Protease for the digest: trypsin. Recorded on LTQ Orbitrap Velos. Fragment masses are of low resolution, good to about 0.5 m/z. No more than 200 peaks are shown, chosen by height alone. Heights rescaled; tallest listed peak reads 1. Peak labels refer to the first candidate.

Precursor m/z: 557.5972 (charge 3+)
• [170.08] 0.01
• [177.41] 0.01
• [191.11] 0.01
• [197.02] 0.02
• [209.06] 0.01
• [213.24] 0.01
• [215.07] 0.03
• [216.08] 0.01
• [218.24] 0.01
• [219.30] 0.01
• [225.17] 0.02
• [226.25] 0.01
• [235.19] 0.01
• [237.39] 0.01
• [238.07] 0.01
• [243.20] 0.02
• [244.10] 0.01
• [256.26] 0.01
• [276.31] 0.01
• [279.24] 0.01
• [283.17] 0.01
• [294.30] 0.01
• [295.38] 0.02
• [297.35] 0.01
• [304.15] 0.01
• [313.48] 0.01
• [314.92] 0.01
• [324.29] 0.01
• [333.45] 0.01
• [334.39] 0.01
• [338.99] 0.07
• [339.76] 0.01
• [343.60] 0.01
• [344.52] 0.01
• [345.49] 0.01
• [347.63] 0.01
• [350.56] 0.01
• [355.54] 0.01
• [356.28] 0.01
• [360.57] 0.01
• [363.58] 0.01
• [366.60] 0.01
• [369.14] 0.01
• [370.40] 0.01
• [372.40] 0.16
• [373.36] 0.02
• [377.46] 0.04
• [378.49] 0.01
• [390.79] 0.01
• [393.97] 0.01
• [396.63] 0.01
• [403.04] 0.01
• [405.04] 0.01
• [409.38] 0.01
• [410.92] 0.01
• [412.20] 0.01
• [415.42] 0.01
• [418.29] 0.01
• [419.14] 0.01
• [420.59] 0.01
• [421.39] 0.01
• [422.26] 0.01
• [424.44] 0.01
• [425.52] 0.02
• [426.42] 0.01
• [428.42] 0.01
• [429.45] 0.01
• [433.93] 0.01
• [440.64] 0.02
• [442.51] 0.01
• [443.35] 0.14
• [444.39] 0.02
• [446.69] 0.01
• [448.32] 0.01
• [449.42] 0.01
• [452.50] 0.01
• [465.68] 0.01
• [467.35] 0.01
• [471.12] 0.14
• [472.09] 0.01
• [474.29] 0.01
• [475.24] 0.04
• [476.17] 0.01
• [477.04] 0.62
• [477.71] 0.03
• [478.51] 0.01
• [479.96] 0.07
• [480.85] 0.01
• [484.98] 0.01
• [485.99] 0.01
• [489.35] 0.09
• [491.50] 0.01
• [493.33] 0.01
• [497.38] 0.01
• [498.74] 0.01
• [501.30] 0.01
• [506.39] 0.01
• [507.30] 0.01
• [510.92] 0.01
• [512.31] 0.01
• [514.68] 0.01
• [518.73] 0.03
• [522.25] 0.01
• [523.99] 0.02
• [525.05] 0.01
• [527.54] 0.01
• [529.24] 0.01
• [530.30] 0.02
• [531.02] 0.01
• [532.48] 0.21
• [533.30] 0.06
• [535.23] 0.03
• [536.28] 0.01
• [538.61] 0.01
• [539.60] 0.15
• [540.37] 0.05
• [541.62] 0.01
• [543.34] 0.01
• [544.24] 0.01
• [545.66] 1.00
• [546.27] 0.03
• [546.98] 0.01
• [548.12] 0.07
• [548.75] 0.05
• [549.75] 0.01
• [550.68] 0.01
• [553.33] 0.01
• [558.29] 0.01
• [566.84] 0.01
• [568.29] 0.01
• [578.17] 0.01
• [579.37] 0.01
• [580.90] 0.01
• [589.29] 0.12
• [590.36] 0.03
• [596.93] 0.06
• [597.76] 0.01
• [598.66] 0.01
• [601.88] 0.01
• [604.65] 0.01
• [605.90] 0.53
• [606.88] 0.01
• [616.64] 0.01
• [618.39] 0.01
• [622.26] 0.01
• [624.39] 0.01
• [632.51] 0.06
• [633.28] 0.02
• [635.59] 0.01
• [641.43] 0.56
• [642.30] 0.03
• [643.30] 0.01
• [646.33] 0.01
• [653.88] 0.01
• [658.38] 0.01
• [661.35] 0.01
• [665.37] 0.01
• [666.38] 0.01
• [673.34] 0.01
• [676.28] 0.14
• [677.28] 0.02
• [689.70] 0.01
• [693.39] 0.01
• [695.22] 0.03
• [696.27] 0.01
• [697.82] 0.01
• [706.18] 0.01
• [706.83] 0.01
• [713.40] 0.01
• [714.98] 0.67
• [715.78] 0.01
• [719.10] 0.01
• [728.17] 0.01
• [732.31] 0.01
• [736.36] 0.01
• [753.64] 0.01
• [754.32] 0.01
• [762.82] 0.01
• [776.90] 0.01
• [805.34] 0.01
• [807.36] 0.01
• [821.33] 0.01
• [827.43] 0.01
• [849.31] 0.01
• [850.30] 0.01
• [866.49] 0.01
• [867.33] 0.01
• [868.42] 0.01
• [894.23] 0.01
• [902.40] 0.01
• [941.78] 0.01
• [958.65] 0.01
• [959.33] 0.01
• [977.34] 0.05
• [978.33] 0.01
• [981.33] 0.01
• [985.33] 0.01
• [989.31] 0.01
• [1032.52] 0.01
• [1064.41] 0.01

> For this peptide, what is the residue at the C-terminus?
K, lysine.

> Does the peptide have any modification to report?
No modification to report.

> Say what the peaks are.
714.98 → y15²⁺
477.04 → y15³⁺
641.43 → y14²⁺
605.90 → y13²⁺
532.48 → y6
539.60 → y12-H2O²⁺ or y12-NH3²⁺
676.28 → y8
443.35 → b4-H2O
589.29 → y7
489.35 → b9-H2O²⁺
479.96 → y11²⁺
338.99 → y8²⁺
596.93 → y13-H2O²⁺
533.30 → y6 iso1
977.34 → b9-H2O
475.24 → y5
590.36 → y7 iso1
215.07 → a2
695.22 → b6-H2O
677.28 → y8 iso1
444.39 → b4-H2O iso1
243.20 → b2
978.33 → b9-H2O iso1
476.17 → y5 iso1
696.27 → b6-H2O iso1

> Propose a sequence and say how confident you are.
EIFADHPGQSGGGAAEK
Reliability: 99%

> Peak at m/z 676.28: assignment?
For m/z 676.28, the assignment is y8: the last 8 residues (SGGGAAEK), charge 1+.

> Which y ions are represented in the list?
y5, y6, y7, y8, y11, y13, y14 and y15.